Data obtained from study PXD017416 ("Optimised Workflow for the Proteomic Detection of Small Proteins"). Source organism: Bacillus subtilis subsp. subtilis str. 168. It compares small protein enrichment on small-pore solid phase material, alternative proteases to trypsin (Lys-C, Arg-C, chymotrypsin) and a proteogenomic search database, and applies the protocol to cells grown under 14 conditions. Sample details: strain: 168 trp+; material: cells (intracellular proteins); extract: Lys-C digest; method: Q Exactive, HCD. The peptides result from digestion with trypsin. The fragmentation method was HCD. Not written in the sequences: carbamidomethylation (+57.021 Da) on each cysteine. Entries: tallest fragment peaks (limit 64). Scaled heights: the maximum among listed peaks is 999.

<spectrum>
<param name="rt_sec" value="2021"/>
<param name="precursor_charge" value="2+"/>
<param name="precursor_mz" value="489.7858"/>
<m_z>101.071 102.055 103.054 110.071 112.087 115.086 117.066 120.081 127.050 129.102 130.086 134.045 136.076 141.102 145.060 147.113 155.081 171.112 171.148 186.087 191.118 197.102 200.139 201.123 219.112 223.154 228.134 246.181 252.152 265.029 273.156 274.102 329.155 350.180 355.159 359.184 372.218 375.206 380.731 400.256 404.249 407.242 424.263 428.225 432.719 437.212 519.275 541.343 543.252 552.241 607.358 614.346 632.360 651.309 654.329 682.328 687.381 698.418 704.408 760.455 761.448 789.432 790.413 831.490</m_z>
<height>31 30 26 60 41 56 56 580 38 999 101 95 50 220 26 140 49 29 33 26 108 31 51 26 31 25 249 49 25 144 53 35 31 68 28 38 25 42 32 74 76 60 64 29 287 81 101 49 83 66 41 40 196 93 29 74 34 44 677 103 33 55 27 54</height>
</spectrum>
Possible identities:
* FAKIDGTVK - 99%
Elemental formula: C45H75N11O13
Precursor error: +2.5 ppm
Share of listed intensity explained: 44%
Cleavages seen: 7 of 8
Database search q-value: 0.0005
Organism: Bacillus subtilis
Observed mass: 977.557 Da
Ion assignments: 129.10 = y1-18, 120.08 = immonium F, 632.36 = y6, 147.11 = y1, 191.12 = a2, 760.46 = y7, 130.09 = y1-17, 519.28 = y5, 404.25 = y4, 407.24 = y8-18(2+), 831.49 = y8, 246.18 = y2, 614.35 = y6-18, 274.10 = int DGT, 380.73 = y7(2+), 219.11 = b2, 372.22 = y7-17(2+)